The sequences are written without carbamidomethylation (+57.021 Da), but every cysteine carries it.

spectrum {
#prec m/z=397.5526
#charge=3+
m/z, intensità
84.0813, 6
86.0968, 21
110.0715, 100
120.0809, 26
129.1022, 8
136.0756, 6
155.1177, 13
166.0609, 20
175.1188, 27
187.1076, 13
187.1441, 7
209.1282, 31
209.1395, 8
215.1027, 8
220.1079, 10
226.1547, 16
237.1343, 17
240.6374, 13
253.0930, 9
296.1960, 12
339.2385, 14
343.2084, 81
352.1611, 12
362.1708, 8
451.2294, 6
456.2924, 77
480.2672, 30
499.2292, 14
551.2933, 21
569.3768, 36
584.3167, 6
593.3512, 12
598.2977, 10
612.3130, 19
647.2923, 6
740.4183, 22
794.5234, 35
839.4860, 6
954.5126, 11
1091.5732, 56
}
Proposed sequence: VHDVFIHPAR
How sure: almost certain
Runners-up: n/a
Theoretical neutral mass: 1189.6356 Da | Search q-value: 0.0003 | Source protein: Putative Glycosyltransferase (NCAV_0578, A0A2K5AQ42) | Species: Candidatus Nitrosocaldus | Residues whose order the peaks leave open: P8-A9
Peak annotations:
86.0968: imm L/I
110.0715: imm H
120.0809: imm F
175.1188: y1
187.1076: internal-DV-28
209.1395: a2
215.1027: internal-DV
237.1343: b2
240.6374: y4^2
253.0930: internal-HD
343.2084: y3
352.1611: b3
362.1708: internal-DVF
451.2294: b4
480.2672: y4
499.2292: internal-HDVF
593.3512: y5
598.2977: b5
740.4183: y6
839.4860: y7
954.5126: y8
1091.5732: y9

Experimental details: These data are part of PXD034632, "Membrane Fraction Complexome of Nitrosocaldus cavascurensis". Species sampled: Candidatus Nitrosocaldus cavascurensis. Sample details: material: cell membrane fraction; medium: freshwater medium with 1 mM ammonium chloride and 1 mM pyruvate; setting: bioreactor batch culture at 68 °C, pH 7.0; extract: n-dodecyl-beta-D-maltoside solubilized membrane proteins, blue-native PAGE gel bands. Digestion of the proteins employed trypsin. Instrument used: Q Exactive HF. Processing: isotope clusters collapsed and converted to charge 1; other peaks left as measured.